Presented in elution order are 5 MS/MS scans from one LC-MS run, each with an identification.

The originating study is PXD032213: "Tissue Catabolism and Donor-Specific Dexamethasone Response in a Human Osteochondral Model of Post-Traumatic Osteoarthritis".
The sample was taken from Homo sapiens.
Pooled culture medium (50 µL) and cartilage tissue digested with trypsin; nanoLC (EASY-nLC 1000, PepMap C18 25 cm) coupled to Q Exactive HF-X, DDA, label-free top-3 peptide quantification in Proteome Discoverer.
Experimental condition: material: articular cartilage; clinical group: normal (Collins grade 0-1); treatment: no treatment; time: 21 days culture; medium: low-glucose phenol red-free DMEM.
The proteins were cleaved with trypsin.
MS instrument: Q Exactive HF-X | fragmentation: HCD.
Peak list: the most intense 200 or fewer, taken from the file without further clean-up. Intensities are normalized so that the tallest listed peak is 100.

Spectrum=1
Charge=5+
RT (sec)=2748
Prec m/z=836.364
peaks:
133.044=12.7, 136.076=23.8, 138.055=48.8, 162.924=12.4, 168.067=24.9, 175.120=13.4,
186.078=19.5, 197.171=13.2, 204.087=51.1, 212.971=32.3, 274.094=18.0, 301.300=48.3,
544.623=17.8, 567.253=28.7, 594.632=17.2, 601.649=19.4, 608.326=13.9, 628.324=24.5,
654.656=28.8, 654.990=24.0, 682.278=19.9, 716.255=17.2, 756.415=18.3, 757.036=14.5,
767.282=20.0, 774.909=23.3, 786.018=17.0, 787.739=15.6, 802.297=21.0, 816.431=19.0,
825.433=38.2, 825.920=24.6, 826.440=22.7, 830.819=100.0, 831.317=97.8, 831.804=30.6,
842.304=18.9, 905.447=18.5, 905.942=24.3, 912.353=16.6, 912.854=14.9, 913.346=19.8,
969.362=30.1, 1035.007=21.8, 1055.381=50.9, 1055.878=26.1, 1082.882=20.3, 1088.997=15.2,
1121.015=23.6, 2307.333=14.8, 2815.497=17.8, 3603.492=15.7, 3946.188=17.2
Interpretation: RC[+57.0215]PTLKPPQHGYLTC[+57.0215]TSAGDNYGATC[+57.0215]EYHC[+57.0215]DGGYDR
P(correct): 0.90
Mods: carbamidomethylation on C2, carbamidomethylation on C15, carbamidomethylation on C26 and carbamidomethylation on C30
Formula: C174H257N53O60S4
Backbone bonds with an ion: 14 of 35
From protein: Sushi repeat-containing protein SRPX2 (SRPX2, O60687)
Precursor neutral mass: 4176.784 Da
Order not shown by the fragments: R1-L5, P7-H10, G11-L13, T16-A18, G19-D20, N21-G23, A24-T25, C26-H29, G32-D35
Interpreted peaks:
y(1) 175.120
y(5) 567.253
y(6) 682.278
y(7) 842.304
y(11)^2 716.255
y(13)^2 802.297
y(16)^2 969.362
y(18)^2 1055.381
b(5) 628.324
b(6) 756.415
b(10)^2 608.326
b(13)^2 774.909
b(14)^2 825.433
b(15)^2 905.447
b(18)^2 1035.007
b(14)-H2O^2 816.431
imm. C(cam) 133.044
imm. Y 136.076
b(15)^2+i 905.942
y(18)^2+i 1055.878

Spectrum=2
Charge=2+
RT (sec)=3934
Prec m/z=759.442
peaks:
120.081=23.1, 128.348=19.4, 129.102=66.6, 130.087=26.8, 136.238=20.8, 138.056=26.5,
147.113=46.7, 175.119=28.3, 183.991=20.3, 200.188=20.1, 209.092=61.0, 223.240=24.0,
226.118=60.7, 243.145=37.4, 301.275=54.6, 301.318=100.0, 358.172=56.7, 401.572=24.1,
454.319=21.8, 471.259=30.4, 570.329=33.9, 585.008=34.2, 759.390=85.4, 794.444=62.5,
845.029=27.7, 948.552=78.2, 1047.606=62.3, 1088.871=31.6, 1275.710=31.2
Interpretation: NKDIVTVANAVFVK
P(correct): 0.90
Mods: none
Formula: C69H116N18O20
Backbone bonds with an ion: 5 of 13
From protein: Glia-derived nexin (SERPINE2, P07093)
Precursor neutral mass: 1516.869 Da
Order not shown by the fragments: N1-K2, T6-V13
Interpreted peaks:
y(1) 147.113
y(9) 948.552
y(10) 1047.606
y(12) 1275.710
b(2) 243.145
b(3) 358.172
b(4) 471.259
b(5) 570.329
y(1)-H2O 129.102
y(1)-NH3 130.087
b(2)-NH3 226.118
imm. F 120.081

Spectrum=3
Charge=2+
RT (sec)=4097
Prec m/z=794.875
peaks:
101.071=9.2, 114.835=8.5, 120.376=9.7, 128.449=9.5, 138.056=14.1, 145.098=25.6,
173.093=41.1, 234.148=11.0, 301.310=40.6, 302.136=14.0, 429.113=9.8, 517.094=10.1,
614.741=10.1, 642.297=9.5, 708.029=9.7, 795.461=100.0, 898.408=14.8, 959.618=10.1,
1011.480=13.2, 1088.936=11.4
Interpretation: TAEEFLQQMNYSK
P(correct): 0.99
Mods: none
Formula: C69H105N17O24S
Backbone bonds with an ion: 6 of 12
From protein: Scinderin (SCIN, Q9Y6U3)
Precursor neutral mass: 1587.735 Da
Order not shown by the fragments: T1-A2, E4-F5, M9-Y11, S12-K13
Interpreted peaks:
y(2) 234.148
y(5) 642.297
y(7) 898.408
y(8) 1011.480
b(2) 173.093
b(3) 302.136
a(2) 145.098
imm. Q 101.071

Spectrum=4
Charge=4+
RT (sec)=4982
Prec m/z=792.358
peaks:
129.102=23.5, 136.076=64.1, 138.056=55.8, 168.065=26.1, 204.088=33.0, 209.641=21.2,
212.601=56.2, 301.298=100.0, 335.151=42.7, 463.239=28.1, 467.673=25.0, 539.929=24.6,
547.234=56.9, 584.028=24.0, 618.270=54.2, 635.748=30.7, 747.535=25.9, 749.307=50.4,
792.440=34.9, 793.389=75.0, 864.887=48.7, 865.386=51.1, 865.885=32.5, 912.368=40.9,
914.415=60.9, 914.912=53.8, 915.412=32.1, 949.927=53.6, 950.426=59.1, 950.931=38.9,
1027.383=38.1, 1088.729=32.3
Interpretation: KLC[+57.0215]ADQEC[+57.0215]SHPISMAVALQDYMAPDC[+57.0215]R
P(correct): 0.90
Mods: carbamidomethylation on C3, carbamidomethylation on C8 and carbamidomethylation on C26
Formula: C130H208N38O44S5
Backbone bonds with an ion: 9 of 26
From protein: Melanoma-derived growth regulatory protein (MIA, Q16674)
Precursor neutral mass: 3165.403 Da
Order not shown by the fragments: K1-A15, L18-Q19, P24-D25, C26-R27
Interpreted peaks:
y(2) 335.151
y(4) 547.234
y(5) 618.270
y(6) 749.307
y(7) 912.368
y(8) 1027.383
b(15)^2 864.887
b(16)^2 914.415
b(17)^2 949.927
imm. Y 136.076
b(15)^2+i 865.386
b(15)^2+2i 865.885
b(16)^2+i 914.912
b(16)^2+2i 915.412
b(17)^2+i 950.426
b(17)^2+2i 950.931

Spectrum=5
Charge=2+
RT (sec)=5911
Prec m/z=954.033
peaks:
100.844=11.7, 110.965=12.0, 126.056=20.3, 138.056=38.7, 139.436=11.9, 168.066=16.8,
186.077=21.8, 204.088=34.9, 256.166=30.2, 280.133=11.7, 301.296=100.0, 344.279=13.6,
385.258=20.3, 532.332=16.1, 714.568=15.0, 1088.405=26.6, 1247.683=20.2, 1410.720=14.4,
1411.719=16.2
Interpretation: VGVIQYSSQVQSVFPLR
P(correct): 0.90
Mods: none
Formula: C87H139N23O25
Backbone bonds with an ion: 5 of 16
From protein: Matrilin-4 (MATN4, O95460)
Precursor neutral mass: 1906.051 Da
Order not shown by the fragments: V1-V3, I4-Q5, S7-V13, P15-R17
Interpreted peaks:
y(3) 385.258
y(4) 532.332
y(11) 1247.683
y(12) 1410.720
b(3) 256.166
y(12)+i 1411.719